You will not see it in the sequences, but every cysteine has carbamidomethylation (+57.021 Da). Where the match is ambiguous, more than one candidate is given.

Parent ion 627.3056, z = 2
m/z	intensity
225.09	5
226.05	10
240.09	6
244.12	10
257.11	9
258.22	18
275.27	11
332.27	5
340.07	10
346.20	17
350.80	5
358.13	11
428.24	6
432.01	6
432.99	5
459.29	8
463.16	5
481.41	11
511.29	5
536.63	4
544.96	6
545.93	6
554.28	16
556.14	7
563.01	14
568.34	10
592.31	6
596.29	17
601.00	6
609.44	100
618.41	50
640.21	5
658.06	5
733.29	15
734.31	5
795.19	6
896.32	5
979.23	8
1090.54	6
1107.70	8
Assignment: ENNYHHLAQK - 99%
Molecular formula: C54H80N18O17
Precursor mass error: +1.4 ppm
Explained intensity: 51%
Protein: Putative PTS system EIIBC component YbbF (ybbF, Q797S1)
Position in protein: 4-13
Species: Bacillus subtilis
Measured neutral mass: 1252.597 Da
Interpreted peaks: 226.05 = b2-H2O, 244.12 = b2, 257.11 = y2-H2O, 258.22 = y2-NH3, 275.27 = y2, 340.07 = b3-H2O, 346.20 = y3, 358.13 = b3, 459.29 = y4, 563.01 = y9++, 596.29 = y5, 618.41 = precursor-H2O++, 640.21 = b5-H2O, 658.06 = b5, 733.29 = y6, 734.31 = y6 isotope, 795.19 = b6, 896.32 = y7, 979.23 = b8, 1090.54 = b9-NH3

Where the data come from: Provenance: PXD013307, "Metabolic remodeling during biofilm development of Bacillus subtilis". The analysed material came from Bacillus subtilis subsp. subtilis NCIB 3610 = ATCC 6051 = DSM 10. The protease here was trypsin. Ion dissociation was performed by HCD. Fragment masses are of low resolution, good to about 0.5 m/z.